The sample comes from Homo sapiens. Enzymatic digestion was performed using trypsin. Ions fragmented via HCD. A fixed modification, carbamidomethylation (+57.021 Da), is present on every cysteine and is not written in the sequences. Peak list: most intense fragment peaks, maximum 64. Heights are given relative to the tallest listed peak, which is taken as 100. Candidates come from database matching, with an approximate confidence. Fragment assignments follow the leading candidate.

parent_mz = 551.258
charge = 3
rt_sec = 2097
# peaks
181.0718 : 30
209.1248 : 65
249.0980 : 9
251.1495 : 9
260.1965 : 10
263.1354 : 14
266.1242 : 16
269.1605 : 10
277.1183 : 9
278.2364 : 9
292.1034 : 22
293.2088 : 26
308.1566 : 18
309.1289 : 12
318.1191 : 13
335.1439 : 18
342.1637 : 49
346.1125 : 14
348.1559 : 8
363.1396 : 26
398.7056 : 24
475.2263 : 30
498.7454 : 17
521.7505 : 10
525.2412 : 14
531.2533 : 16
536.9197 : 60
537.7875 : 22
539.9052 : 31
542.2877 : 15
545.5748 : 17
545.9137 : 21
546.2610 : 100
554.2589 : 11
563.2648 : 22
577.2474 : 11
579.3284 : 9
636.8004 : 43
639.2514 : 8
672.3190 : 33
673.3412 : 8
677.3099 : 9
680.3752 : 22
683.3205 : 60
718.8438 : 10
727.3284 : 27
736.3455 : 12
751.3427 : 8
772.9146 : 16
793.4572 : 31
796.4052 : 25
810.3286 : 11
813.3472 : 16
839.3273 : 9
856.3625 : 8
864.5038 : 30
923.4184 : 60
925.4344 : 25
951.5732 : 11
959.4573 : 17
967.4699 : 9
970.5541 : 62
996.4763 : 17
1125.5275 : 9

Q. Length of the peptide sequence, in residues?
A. Residues: 14.

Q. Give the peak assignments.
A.
y4 475.2263
y5 546.2610
y6 683.3205
y6(2+) 342.1637
y7 796.4052
y7(2+) 398.7056
y9 996.4763
y9(2+) 498.7454
y10 1125.5275
y10(2+) 563.2648
y11(2+) 636.8004
y12(2+) 672.3190
y13(2+) 736.3455
b1 181.0718
b2 309.1289
b7 856.3625
y10-18(2+) 554.2589
b2-17 292.1034
b3-17 363.1396
b5-17 639.2514
b7-17 839.3273
parent-17(3+) 545.5748
int(LH) 251.1495
int(FE) 277.1183
int(AFE) 348.1559
parent-17(3+) isotope 545.9137

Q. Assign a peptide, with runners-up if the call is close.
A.
  (+43.01)-HQAFEAELHANADR [0.99]

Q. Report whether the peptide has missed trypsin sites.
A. The peptide contains none.

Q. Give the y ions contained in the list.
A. y4, y5, y6, y7, y9, y10, y11, y12 and y13.

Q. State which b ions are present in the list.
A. b1, b2 and b7.